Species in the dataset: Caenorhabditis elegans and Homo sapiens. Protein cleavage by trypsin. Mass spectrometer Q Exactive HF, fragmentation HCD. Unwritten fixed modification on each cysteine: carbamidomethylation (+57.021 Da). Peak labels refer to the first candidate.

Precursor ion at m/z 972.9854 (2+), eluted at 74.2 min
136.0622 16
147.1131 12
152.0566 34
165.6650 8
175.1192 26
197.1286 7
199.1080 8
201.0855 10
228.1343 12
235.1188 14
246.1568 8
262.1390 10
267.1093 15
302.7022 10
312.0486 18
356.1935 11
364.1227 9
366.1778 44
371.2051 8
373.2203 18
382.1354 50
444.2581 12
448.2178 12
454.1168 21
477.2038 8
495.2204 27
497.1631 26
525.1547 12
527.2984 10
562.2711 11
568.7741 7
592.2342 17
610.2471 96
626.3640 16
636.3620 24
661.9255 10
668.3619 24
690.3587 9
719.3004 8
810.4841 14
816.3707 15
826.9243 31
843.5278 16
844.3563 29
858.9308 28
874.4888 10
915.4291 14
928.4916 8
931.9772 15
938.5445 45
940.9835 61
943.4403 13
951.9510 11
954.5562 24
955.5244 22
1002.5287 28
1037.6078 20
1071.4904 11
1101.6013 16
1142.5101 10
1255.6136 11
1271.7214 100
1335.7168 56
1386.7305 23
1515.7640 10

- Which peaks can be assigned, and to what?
  175.1192 y1 +R, 373.2203 y3 +PT, 444.2581 y4 +A, 690.3587 y6 +VM(ox), 874.4888 y8 +AL, 1002.5287 y9 +Q, 1101.6013 y10 +V, 1335.7168 y12 +PH, 668.3619 y12(2+), 858.9308 y15(2+) +HED, 366.1778 b3 +IDH, 495.2204 b4 +E, 610.2471 b5 +D, 844.3563 b7 +PH, 943.4403 b8 +V, 1071.4904 b9 +Q, 1142.5101 b10 +A, 1255.6136 b11 +L, 356.1935 y3-NH3, 527.2984 y5-CH4SO, 626.3640 y6-CH4SO, 810.4841 y8-CH4SO, 938.5445 y9-CH4SO, 1037.6078 y10-CH4SO, 1271.7214 y12-CH4SO, 636.3620 y12-CH4SO(2+), 826.9243 y15-CH4SO(2+), 477.2038 b4-H2O, 592.2342 b5-H2O, 915.4291 a8, 940.9835 precursor-CH4SO(2+), 364.1227 int DHE-H2O, 382.1354 int DHE, 497.1631 int DHED

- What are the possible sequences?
  IDHEDPHVQALVM(ox)APTR - high

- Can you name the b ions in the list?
  b3, b4, b5, b7, b8, b9, b10 and b11.

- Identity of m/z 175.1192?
  The peak at m/z 175.1192 comes from y1, that is, the last residue (R), charge 1+.

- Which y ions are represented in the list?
  y1, y3, y4, y6, y8, y9, y10, y12 and y15.